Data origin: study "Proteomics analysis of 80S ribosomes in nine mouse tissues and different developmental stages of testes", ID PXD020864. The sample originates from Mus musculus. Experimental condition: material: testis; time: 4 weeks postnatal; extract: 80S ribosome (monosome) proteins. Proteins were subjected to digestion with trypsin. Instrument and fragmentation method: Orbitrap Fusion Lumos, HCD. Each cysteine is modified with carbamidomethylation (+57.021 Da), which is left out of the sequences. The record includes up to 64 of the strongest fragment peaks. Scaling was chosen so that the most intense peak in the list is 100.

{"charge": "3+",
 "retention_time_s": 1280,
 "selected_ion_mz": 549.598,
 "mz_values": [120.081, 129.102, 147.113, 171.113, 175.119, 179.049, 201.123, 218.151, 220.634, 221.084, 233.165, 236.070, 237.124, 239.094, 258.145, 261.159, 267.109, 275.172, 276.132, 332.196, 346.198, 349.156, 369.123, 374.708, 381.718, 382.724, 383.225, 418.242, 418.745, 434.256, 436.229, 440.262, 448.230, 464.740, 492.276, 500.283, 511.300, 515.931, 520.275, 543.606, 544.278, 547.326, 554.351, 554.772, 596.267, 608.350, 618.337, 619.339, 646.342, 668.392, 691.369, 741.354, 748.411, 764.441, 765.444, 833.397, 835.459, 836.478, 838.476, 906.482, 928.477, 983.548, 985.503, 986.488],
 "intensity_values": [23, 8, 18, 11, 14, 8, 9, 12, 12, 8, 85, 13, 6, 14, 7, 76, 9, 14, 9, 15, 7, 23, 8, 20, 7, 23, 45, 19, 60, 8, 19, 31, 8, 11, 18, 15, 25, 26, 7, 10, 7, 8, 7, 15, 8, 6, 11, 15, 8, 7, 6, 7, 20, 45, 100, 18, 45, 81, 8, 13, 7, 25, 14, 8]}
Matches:
1) HETLDSSDSQIMKR (0.50)
Measured neutral mass: 1645.772 Da
Labelled peaks: y1+ +R = 175.119; y3+ +MK = 434.256; y6++ +SQI = 381.718; b2+ +HE = 267.109; b5+ +TLD = 596.267